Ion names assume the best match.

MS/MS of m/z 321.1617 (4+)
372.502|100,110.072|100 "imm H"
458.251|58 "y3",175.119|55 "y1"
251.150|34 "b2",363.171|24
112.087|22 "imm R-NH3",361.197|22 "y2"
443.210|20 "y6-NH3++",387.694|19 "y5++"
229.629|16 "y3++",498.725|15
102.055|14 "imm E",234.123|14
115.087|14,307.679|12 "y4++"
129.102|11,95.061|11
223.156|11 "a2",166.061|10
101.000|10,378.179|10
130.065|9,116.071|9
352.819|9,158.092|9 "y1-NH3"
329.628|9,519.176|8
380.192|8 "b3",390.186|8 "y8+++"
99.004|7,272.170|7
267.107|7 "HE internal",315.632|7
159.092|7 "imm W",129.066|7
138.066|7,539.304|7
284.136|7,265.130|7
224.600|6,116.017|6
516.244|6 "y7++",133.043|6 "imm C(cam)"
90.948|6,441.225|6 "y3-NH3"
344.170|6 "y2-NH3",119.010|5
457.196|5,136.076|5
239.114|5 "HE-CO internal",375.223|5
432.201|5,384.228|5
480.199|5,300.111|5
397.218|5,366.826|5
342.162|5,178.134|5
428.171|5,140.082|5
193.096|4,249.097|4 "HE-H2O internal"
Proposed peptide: LHEQC(+57.02)RPWR
Match confidence: high
Formula: C55H84N20O14S; Calculated monoisotopic mass: 1280.6197 Da; Precursor mass error: -1.5 ppm; Backbone bonds with an ion: 8 of 8; From protein: Folate receptor alpha (FOLR1, P15328); Residues: 53-61

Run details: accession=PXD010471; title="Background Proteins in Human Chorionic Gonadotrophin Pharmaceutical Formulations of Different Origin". The sample analysed here came from Homo sapiens. For digestion, trypsin was used. Run on Q Exactive, fragmented with HCD.